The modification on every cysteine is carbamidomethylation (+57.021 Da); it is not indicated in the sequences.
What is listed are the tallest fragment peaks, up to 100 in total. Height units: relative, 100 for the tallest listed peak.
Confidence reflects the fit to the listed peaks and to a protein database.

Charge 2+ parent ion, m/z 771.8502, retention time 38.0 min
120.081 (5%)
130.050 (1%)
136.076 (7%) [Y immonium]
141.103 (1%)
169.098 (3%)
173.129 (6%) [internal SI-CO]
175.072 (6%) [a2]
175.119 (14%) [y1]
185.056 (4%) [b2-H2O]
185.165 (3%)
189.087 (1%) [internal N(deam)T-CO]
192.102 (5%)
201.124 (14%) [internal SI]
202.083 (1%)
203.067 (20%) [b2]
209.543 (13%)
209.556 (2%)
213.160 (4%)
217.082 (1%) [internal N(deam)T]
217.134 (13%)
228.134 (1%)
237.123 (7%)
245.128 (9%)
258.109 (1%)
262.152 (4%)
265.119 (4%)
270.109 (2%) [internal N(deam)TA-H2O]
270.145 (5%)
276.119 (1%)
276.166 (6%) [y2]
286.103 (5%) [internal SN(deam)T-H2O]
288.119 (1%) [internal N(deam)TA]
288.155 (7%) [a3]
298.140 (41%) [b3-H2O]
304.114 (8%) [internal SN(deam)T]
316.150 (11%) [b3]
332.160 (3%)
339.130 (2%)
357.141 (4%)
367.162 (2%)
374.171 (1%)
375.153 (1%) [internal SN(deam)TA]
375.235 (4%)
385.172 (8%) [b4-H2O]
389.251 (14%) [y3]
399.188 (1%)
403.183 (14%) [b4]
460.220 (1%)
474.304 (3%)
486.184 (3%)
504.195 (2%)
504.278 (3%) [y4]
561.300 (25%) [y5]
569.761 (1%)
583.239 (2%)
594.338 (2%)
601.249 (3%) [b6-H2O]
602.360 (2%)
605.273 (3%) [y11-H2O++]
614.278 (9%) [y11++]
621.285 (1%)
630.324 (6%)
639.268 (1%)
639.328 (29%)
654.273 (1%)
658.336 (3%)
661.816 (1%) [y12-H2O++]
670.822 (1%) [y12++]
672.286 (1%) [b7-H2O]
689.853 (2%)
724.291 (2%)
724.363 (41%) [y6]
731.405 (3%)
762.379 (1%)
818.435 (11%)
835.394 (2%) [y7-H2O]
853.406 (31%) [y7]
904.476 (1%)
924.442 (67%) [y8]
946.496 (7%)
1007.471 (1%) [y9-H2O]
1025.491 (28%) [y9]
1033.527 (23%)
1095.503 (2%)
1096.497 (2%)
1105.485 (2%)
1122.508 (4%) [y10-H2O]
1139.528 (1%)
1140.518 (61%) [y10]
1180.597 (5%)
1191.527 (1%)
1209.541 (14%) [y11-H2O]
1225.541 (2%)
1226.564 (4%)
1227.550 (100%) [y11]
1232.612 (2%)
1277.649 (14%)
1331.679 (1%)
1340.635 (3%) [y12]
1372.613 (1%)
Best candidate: DSISN(deam)TAEYGDLTR, very strong
Calculated mass: 1541.6845 Da
Share of listed intensity explained: 71%
Bonds covered: 12 of 13
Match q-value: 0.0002
Protein's organism: Synechocystis sp.
Residues whose order the peaks leave open: D1-S2

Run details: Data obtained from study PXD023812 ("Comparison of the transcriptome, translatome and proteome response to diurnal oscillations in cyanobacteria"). The sample under study is from Synechocystis sp. PCC 6803 substr. GT-I. Conditions of this sample: strain: PCC 6803 substrain GT-I; material: cells; medium: BG-11; setting: turbidostat photobioreactor, artificial day-night light regime, 7% CO2. Digest: trypsin. The peptide ions were fragmented by HCD; the mass spectrometer was Q Exactive HF.